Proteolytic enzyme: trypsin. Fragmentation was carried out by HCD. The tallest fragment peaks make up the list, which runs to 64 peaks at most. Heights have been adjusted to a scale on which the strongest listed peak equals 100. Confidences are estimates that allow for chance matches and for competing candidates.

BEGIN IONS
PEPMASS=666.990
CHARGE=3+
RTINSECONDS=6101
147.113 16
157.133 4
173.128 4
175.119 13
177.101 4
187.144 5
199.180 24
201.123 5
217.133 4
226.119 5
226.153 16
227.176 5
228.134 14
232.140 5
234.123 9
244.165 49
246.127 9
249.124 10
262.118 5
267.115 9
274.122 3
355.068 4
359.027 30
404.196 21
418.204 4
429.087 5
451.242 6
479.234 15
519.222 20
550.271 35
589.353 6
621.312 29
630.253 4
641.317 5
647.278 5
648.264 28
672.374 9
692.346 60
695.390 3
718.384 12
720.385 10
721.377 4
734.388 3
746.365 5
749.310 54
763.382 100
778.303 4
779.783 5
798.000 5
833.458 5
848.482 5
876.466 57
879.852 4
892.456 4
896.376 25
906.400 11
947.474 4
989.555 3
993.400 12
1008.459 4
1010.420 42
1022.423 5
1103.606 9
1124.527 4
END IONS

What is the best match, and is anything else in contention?
[Carbamyl]-VQAHAAAALINFTEDC[Carbamidomethyl]PK (strong, 90%)

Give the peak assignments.
147.113 (y1), 199.180 (internal LI-CO), 226.153 (y2-H2O), 227.176 (internal LI), 228.134 (internal IN), 234.123 (internal NF-CO), 244.165 (y2), 249.124 (internal FT), 262.118 (internal NF), 404.196 (y3), 451.242 (a4), 479.234 (b4), 519.222 (y4), 550.271 (b5), 621.312 (b6), 630.253 (y5-H2O), 648.264 (y5), 692.346 (b7), 749.310 (y6), 763.382 (b8), 876.466 (b9), 896.376 (y7), 989.555 (b10), 993.400 (y8-NH3), 1010.420 (y8)